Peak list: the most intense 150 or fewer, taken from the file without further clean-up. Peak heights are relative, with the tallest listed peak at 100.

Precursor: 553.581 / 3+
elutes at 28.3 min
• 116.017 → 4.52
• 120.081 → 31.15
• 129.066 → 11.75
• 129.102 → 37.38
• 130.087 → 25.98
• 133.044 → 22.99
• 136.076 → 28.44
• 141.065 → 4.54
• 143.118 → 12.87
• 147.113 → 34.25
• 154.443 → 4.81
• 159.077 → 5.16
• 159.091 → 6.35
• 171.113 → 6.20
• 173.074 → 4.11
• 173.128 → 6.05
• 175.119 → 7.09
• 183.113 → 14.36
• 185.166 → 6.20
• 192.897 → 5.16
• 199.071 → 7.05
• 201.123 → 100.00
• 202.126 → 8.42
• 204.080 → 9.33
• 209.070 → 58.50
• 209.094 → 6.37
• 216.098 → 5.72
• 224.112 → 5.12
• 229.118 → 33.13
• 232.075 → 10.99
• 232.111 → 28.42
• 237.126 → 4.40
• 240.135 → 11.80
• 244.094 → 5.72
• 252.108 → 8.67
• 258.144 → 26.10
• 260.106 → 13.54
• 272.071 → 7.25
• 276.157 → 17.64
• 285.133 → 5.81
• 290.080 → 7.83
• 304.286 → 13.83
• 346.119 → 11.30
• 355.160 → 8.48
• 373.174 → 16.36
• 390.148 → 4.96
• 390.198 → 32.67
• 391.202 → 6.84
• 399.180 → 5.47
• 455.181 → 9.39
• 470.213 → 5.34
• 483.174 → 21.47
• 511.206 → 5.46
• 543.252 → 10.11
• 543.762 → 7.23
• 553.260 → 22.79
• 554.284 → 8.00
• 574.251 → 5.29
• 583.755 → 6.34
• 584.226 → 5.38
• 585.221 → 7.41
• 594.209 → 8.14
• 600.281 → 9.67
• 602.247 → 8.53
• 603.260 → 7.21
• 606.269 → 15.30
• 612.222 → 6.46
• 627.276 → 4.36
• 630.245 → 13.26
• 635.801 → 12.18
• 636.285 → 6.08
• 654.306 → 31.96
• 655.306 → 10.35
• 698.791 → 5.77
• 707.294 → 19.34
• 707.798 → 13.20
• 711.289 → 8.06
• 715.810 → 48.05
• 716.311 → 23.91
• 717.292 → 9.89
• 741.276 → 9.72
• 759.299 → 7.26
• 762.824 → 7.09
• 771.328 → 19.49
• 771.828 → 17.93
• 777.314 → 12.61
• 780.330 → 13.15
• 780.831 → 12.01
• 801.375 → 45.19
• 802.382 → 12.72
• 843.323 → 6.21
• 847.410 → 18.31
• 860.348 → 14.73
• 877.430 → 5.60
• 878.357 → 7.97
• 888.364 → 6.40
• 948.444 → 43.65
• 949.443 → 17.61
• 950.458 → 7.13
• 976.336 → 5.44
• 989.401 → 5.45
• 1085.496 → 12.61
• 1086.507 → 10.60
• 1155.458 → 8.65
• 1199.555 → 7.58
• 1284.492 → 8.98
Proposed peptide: VEC[+57.0215]ANHFFTYNEK - firm
PTMs: carbamidomethylation on C3; Elemental formula: C74H103N19O23S; Theoretical neutral mass: 1657.7195 Da; Intensity explained: 63%; Bond coverage: 11 of 12; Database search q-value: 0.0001; From protein: Proteasome subunit alpha type (TGGT1_249590, A0A125YVM8); Residues: 94-106; Neutral mass: 1657.721 Da; Order not fixed by the main ion series: T9-Y10
Peak assignments:
120.081 F immonium
129.102 y1-H2O
130.087 y1-NH3
133.044 C(cam) immonium
136.076 Y immonium
147.113 y1
201.123 a2
202.126 a2 M+1
204.080 internal C[+57.0215]A-CO
216.098 internal NE-CO
224.112 internal NH-CO
229.118 b2
232.075 internal C[+57.0215]A
244.094 internal NE
252.108 internal NH
258.144 y2-H2O
272.071 internal EC[+57.0215]-H2O
276.157 y2
285.133 internal HF
290.080 internal EC[+57.0215]
346.119 internal C[+57.0215]AN
373.174 y3-NH3
390.198 y3
391.202 y3 M+1
399.180 internal NHF
470.213 internal ANHF
483.174 internal C[+57.0215]ANH
543.252 y8++
600.281 y9++
627.276 y10-NH3++
635.801 y10++
654.306 y5
655.306 y5 M+1
707.294 y11-NH3++
707.798 y11-NH3++ M+1
711.289 b6
715.810 y11++
716.311 y11++ M+1
771.328 y12-H2O++
771.828 y12-H2O++ M+1
780.330 y12++
780.831 y12++ M+1
801.375 y6
802.382 y6 M+1
948.444 y7
949.443 y7 M+1
1085.496 y8
1086.507 y8 M+1
1199.555 y9

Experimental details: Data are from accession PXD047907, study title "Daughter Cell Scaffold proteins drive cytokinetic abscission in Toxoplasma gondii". The sample was taken from Toxoplasma gondii GT1. Sample details: material: tachyzoites. Protein cleavage by trypsin. The instrument used was Q Exactive.